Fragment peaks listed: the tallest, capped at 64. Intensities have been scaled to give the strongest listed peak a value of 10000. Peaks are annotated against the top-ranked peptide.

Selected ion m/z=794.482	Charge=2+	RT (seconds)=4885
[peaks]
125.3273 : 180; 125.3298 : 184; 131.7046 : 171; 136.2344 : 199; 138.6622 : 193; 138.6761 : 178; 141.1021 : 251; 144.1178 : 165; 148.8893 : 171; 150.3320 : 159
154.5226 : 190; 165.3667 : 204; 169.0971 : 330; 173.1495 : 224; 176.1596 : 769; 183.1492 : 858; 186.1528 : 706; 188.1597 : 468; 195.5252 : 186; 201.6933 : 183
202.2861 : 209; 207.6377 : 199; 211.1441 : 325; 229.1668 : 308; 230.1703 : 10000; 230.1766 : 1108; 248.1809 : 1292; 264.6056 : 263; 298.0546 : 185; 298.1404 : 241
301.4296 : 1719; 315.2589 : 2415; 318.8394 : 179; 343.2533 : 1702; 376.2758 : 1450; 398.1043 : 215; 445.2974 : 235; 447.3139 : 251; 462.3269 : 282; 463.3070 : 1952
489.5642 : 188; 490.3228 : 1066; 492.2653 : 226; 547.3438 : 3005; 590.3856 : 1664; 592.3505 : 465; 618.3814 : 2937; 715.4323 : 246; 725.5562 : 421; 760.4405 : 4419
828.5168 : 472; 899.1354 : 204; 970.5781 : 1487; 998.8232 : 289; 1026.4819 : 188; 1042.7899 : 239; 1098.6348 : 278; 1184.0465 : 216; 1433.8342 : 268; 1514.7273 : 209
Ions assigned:
mz,ion
376.2758,y(1) +K[TMT6plex]
463.3070,y(2) +S
592.3505,y(3) +E
760.4405,y(5) +PA
970.5781,y(7) +PL
1098.6348,y(9) +GA
343.2533,b(1) +[TMT6plex]-I
490.3228,b(2) +F
547.3438,b(3) +G
618.3814,b(4) +A
715.4323,b(5) +P
828.5168,b(6) +L
445.2974,y(2)-18
315.2589,a(1)
462.3269,a(2)
590.3856,a(4)
141.1021,internal-AP-28
169.0971,internal-AP
183.1492,internal-PL-28
211.1441,internal-PL
298.1404,internal-PAE
230.1703,intact tag
Peptide: [TMT6plex]-IFGAPLPAESK[TMT6plex], probability 0.99
Modifications: a TMT 6/10/11-plex tag on the N-terminus and a TMT 6/10/11-plex tag on K11
Formula: C69[13C]8H124N14[15N]2O19
Calculated mass: 1586.9438 Da
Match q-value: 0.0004
Observed mass: 1586.949 Da
Order not fixed by the main ion series: P7-A8

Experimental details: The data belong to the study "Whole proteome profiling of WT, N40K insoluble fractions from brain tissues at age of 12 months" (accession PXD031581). Organism of origin: Mus musculus. Digestion was done with trypsin. Which instrument and fragmentation? Q Exactive HF and HCD.